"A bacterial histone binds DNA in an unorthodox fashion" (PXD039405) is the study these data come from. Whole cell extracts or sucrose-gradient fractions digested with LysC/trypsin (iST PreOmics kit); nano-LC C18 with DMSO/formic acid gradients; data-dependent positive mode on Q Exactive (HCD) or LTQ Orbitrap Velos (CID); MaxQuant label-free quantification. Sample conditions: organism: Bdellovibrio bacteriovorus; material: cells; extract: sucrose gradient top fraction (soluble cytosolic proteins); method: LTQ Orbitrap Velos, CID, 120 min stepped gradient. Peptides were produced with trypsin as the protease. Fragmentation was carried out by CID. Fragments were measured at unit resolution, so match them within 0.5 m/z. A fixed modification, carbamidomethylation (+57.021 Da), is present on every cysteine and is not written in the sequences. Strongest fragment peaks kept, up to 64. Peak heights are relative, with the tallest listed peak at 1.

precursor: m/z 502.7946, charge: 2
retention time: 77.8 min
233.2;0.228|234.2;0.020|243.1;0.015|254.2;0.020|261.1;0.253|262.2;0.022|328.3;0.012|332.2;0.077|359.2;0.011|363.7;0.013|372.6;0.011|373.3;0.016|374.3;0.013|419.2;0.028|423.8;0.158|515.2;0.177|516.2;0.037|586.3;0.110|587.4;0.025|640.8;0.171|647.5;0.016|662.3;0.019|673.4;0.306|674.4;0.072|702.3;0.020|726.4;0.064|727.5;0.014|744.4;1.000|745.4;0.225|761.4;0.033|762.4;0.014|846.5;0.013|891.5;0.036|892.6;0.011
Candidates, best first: {"LFASAPASLK": "99%"}
Modifications: none; Molecular formula: C47H77N11O13; Calculated monoisotopic mass: 1003.5702 Da; Precursor error: +4.4 ppm; Explained intensity: 80%; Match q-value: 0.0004
Fragment matches:
- y5, 515.2
- y6, 586.3
- y7, 673.4
- y8, 744.4
- y9, 891.5
- b2, 261.1
- b3, 332.2
- b4, 419.2
- b8, 745.4
- y8-H2O, 726.4
- a2, 233.2
- y5 isotope, 516.2
- y7 isotope, 674.4
- y9 isotope, 892.6